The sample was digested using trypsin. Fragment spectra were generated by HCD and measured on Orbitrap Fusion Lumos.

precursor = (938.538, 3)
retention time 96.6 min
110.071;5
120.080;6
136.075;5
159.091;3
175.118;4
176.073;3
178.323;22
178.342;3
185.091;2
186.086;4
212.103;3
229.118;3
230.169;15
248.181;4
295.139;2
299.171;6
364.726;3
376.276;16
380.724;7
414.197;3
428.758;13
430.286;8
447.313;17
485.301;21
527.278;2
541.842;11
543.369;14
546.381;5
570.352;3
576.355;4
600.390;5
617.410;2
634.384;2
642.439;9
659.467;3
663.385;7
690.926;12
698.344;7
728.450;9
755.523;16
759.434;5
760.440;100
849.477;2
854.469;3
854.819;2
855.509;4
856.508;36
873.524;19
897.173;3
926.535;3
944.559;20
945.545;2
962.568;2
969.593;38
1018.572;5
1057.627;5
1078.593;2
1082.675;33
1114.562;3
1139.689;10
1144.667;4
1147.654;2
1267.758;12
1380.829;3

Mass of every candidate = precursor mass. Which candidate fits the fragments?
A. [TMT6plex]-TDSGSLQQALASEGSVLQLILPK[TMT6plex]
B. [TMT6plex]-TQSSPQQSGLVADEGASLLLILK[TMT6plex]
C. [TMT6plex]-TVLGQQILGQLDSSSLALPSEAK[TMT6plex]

C.

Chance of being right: 99%
Interpreted peaks: int PS (185.09), int GQ (186.09), int LD (229.12), whole tag (230.17), int LGQ (299.17), y1 (376.28), y5 2+ (380.72), int GQLD (414.20), b2 (430.29), y2 (447.31), b3 (543.37), y3 (576.36), b4 (600.39), y4 (663.39), b5 (728.45), y5 (760.44), y6-H2O (855.51), b6 (856.51), y6 (873.52), y7 (944.56), b7 (969.59), b8 (1082.68), b9 (1139.69), y9 (1144.67), b10 (1267.76), b11 (1380.83)